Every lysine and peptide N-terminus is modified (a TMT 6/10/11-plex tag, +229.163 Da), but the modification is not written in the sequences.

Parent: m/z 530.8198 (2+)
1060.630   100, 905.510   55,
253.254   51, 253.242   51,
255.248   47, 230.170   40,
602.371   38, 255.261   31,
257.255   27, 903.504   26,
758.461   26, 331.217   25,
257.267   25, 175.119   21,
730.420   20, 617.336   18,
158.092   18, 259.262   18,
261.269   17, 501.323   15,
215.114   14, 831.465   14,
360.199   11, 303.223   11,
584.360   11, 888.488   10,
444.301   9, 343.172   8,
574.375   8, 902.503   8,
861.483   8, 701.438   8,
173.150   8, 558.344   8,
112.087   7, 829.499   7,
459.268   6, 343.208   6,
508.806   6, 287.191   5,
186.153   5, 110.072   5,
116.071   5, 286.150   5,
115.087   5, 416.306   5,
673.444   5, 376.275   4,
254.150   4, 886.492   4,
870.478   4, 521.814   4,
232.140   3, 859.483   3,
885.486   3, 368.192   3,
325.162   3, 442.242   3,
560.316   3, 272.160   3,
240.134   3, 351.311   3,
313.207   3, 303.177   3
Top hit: TIGTVGAGR
How sure: confident, 99%
Alternatives: none
PTMs: only the fixed ones | Elemental formula: C42[13C]4H82N13[15N]O14 | Calculated monoisotopic mass: 1059.6239 Da | Explained intensity: 49% | Backbone bonds with an ion: 8 of 8 | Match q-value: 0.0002
Fragment annotation:
m/z 112.087: immonium R-NH3
m/z 158.092: y(1)-NH3
m/z 175.119: y(1)
m/z 215.114: y(2)-NH3
m/z 230.170: intact tag
m/z 232.140: y(2)
m/z 254.150: internal IGT-H2O
m/z 272.160: internal IGT
m/z 286.150: y(3)-NH3
m/z 303.177: y(3)
m/z 303.223: a(1)
m/z 331.217: b(1)
m/z 343.172: y(4)-NH3
m/z 360.199: y(4)
m/z 416.306: a(2)
m/z 442.242: y(5)-NH3
m/z 444.301: b(2)
m/z 459.268: y(5)
m/z 501.323: b(3)
m/z 521.814: prec-H2O 2+
m/z 560.316: y(6)
m/z 574.375: a(4)
m/z 584.360: b(4)-H2O
m/z 602.371: b(4)
m/z 617.336: y(7)
m/z 673.444: a(5)
m/z 701.438: b(5)
m/z 730.420: y(8)
m/z 758.461: b(6)
m/z 829.499: b(7)
m/z 1060.630: prec

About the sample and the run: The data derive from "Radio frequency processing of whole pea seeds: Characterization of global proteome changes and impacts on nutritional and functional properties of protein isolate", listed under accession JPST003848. The sample was taken from Lathyrus oleraceus subsp. oleraceus. The sample: material: seed protein isolate. Digestion was done with trypsin. Measured on Q Exactive.